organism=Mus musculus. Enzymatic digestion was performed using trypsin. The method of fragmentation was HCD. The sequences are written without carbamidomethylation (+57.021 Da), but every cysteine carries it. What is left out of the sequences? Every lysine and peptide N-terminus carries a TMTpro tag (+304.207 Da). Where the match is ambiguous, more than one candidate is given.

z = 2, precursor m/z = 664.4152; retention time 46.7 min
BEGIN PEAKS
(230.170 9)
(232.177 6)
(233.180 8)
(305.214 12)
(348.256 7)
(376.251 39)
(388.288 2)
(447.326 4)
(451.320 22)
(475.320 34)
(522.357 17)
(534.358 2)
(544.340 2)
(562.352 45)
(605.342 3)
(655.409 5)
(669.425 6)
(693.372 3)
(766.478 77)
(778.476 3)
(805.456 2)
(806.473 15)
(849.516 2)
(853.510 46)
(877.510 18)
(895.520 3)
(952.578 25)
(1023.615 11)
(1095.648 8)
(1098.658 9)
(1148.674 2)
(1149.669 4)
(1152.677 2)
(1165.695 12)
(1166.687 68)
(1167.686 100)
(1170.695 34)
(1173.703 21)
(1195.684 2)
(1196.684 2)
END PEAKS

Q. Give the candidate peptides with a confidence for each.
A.
1) AVSPFAK (confidence 99%)

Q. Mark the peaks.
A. tag ion at 305.21; a1 at 348.26; b1 at 376.25; a2 at 447.33; y1 at 451.32; b2 at 475.32; y2 at 522.36; a3 at 534.36; b3-H2O at 544.34; b3 at 562.35; p-H2O^2 at 655.41; y3 at 669.43; y4 at 766.48; a5 at 778.48; b5 at 806.47; a6 at 849.52; y5 at 853.51; b6 at 877.51; y6 at 952.58

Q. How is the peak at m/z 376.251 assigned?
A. m/z 376.251 is due to b1, that is, the first residue (A), charge 1+.